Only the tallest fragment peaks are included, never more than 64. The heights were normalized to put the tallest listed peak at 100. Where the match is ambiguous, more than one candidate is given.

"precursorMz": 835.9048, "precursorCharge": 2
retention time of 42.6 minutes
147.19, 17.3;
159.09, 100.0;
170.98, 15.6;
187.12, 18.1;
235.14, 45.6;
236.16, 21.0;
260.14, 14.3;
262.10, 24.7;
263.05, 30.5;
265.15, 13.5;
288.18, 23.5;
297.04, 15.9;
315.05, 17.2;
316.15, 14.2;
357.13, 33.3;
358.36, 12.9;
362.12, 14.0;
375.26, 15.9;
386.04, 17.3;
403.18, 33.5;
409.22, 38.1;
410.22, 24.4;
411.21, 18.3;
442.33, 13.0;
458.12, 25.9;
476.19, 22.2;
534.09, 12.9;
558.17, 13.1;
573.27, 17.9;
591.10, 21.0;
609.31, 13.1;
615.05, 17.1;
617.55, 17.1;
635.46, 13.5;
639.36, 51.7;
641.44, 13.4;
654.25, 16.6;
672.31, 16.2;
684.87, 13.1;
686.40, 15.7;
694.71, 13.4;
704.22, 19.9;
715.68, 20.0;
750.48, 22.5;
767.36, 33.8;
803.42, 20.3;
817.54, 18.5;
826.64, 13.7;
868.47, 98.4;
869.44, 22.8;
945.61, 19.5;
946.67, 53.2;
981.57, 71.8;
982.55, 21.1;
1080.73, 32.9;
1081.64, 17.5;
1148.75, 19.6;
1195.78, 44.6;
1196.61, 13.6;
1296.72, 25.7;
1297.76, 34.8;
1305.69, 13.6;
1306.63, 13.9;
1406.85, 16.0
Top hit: STWTDVITQYNGTGK 99%
Chemical formula: C73H111N19O26 | Error: +0.2 ppm | Species: Ruminiclostridium cellulolyticum | Neutral mass: 1669.795 Da
Assignments:
147.19, 17.3 (y1);
159.09, 100.0 (W immonium);
170.98, 15.6 (b2-H2O);
187.12, 18.1 (y2-NH3);
235.14, 45.6 (unknown);
236.16, 21.0 (unknown);
260.14, 14.3 (unknown);
262.10, 24.7 (unknown);
263.05, 30.5 (unknown);
265.15, 13.5 (unknown);
288.18, 23.5 (y3-NH3);
297.04, 15.9 (unknown);
315.05, 17.2 (unknown);
316.15, 14.2 (unknown);
357.13, 33.3 (b3-H2O);
358.36, 12.9 (unknown);
362.12, 14.0 (y4);
375.26, 15.9 (b3);
386.04, 17.3 (unknown);
403.18, 33.5 (unknown);
409.22, 38.1 (unknown);
410.22, 24.4 (unknown);
411.21, 18.3 (unknown);
442.33, 13.0 (unknown);
458.12, 25.9 (unknown);
476.19, 22.2 (b4 or y5);
534.09, 12.9 (unknown);
558.17, 13.1 (unknown);
573.27, 17.9 (b5-H2O);
591.10, 21.0 (b5);
609.31, 13.1 (unknown);
615.05, 17.1 (unknown);
617.55, 17.1 (unknown);
635.46, 13.5 (unknown);
639.36, 51.7 (y6);
641.44, 13.4 (unknown);
654.25, 16.6 (unknown);
672.31, 16.2 (b6-H2O);
684.87, 13.1 (unknown);
686.40, 15.7 (unknown);
694.71, 13.4 (unknown);
704.22, 19.9 (unknown);
715.68, 20.0 (unknown);
750.48, 22.5 (y7-NH3);
767.36, 33.8 (y7);
803.42, 20.3 (b7);
817.54, 18.5 (unknown);
826.64, 13.7 (unknown);
868.47, 98.4 (y8);
869.44, 22.8 (y8 M+1);
945.61, 19.5 (unknown);
946.67, 53.2 (unknown);
981.57, 71.8 (y9);
982.55, 21.1 (y9 M+1);
1080.73, 32.9 (y10);
1081.64, 17.5 (y10 M+1);
1148.75, 19.6 (unknown);
1195.78, 44.6 (y11);
1196.61, 13.6 (y11 M+1);
1296.72, 25.7 (y12);
1297.76, 34.8 (unknown);
1305.69, 13.6 (unknown);
1306.63, 13.9 (unknown);
1406.85, 16.0 (unknown)

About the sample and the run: Conditions of this sample: organism: Ruminiclostridium cellulolyticum + Desulfovibrio vulgaris + Methanospirillum hungatei + Methanosaeta concilii; strain: H10 + Hildenborough + JF-1 + GP6; material: cells (quad-culture cell pellet); medium: modified VM medium with 10 g/L cellulose. Peptides were generated by digestion with trypsin. The mass spectrometer used was LTQ Orbitrap Elite, with HCD as the fragmentation method. Fragment masses are of low resolution, good to about 0.5 m/z.